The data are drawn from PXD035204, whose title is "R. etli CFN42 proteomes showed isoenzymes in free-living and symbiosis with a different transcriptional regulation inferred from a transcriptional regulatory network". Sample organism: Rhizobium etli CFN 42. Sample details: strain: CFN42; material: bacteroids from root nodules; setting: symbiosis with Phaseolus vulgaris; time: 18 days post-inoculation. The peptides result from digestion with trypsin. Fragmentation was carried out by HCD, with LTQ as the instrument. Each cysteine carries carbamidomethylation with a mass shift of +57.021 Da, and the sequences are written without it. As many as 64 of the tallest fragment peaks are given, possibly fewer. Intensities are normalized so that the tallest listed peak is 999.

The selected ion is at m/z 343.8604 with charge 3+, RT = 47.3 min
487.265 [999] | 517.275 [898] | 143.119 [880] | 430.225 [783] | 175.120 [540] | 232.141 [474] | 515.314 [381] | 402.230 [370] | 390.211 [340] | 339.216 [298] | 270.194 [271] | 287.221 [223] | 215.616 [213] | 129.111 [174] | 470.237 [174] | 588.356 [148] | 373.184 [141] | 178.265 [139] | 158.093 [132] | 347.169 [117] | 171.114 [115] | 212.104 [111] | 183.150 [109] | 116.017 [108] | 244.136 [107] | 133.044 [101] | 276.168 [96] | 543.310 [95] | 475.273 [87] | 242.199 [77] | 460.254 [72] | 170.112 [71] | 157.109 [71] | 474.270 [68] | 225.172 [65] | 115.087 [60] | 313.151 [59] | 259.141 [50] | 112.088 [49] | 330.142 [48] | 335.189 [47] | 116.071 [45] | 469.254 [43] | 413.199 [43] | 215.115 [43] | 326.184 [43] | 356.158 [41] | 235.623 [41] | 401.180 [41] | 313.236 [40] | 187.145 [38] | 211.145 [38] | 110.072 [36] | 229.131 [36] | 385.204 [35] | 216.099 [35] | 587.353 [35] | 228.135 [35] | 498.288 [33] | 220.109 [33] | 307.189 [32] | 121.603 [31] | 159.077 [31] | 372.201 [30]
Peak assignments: y4 (487.265), b3 (430.225), y1 (175.120), a4 (515.314), a3 (402.230), y3 (390.211), b2 (270.194), b3(2+) (215.616), y4-NH3 (470.237), y3-NH3 (373.184), y1-NH3 (158.093), internal PN (212.104), internal LP-CO (183.150), y4(2+) (244.136), immonium C(cam) (133.044), y2 (276.168), b4 (543.310), a2 (242.199), y1-H2O (157.109), internal PNT (313.151), y2-NH3 (259.141), immonium R-NH3 (112.088), y4-H2O (469.254), b3-NH3 (413.199), y4-NH3(2+) (235.623), internal LP (211.145), internal NT (216.099), y3-H2O (372.201)
Candidates:
  RLCLPNTR - 0.50
  RICLPNTR - 0.50